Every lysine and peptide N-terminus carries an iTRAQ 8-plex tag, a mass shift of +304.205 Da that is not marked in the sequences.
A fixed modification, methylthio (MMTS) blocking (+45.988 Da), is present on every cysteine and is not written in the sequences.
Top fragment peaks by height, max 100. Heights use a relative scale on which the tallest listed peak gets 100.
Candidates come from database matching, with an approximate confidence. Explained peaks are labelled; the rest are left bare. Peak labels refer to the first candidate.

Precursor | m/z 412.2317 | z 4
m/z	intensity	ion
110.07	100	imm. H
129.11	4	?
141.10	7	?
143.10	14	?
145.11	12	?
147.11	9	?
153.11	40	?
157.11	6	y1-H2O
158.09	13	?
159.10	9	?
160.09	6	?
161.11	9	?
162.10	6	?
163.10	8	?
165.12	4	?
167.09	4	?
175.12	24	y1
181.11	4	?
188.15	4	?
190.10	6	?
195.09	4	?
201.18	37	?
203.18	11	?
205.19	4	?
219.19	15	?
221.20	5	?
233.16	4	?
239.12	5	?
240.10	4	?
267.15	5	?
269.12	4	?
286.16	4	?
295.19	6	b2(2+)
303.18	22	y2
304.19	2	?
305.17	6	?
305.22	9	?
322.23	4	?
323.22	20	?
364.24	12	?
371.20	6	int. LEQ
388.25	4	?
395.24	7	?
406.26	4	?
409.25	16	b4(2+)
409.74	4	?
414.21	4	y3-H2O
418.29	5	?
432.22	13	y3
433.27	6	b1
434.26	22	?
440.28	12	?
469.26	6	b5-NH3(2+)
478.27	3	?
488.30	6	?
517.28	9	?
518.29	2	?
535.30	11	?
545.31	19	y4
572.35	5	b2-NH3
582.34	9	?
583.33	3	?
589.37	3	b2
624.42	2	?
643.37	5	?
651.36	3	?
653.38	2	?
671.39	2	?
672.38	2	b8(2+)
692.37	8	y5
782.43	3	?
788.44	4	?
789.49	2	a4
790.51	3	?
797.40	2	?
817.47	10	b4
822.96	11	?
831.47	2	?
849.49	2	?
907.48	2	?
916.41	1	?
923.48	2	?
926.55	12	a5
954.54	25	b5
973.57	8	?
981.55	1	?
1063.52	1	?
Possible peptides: {"QRVEHFLEQR": "very strong, 99%"}
PTMs: only the fixed ones | Chemical formula: C65[13C]7H116N23[15N]O20 | Monoisotopic mass: 1644.9003 Da | Error: -1.6 ppm | Cleavages seen: 8 of 9 | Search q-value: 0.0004 | Species: Homo sapiens | Precursor neutral mass: 1644.898 Da | Stretches of unproven order: V3-E4

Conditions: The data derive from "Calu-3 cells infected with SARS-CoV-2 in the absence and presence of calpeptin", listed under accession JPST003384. The origin of the sample is Homo sapiens. The sample: strain: Calu-3; material: cells. Enzyme used for proteolysis: trypsin. The peptides were measured on TripleTOF 5600.